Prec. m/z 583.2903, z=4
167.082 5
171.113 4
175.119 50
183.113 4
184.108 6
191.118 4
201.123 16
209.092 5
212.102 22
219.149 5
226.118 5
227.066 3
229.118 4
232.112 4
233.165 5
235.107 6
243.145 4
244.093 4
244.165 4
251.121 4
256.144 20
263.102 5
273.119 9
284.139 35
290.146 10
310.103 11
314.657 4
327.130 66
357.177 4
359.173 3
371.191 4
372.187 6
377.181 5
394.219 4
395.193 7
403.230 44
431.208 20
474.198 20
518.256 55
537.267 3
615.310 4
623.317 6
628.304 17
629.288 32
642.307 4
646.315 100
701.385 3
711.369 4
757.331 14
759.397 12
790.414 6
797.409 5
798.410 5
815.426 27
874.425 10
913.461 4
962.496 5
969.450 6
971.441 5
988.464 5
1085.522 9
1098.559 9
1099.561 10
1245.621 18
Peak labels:
ion	m/z
y1	175.119
y2	290.146
y3	403.230
y4	518.256
y5	646.315
y6	759.397
y7	874.425
y8	988.464
y9	1085.522
b2	243.145
b3	372.187
b5	615.310
b7	815.426
b9	1098.559
b10	1245.621
b10^2	623.317
y2-17	273.119
y4-17^2	251.121
y5-18	628.304
y5-17	629.288
y5-18^2	314.657
y8-17	971.441
b2-17	226.118
b7-18	797.409
internal TV-18	183.113
internal PN-28	184.108
internal TV	201.123
internal PN	212.102
internal DI	229.118
internal QD	244.093
internal PW-28	256.144
internal PW	284.139
internal PND	327.130
internal DIQ	357.177
internal FPN	359.173
internal PWF	431.208
internal FPND	474.198
internal PWFPN	642.307
internal PWFPND	757.331
b9 13C	1099.561
Possible peptides:
#1 NKEKDTVPWFPNDIQDLDR, 0.99
Elemental formula: C103H156N28O34
Monoisotopic mass: 2329.1339 Da
Intensity explained: 86%
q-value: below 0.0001
Species: Dicentrarchus labrax

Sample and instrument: The sample material stems from Dicentrarchus labrax. Sample conditions: material: liver; time: 85 days of feeding. Proteolysis was carried out with trypsin. Acquired on Q Exactive.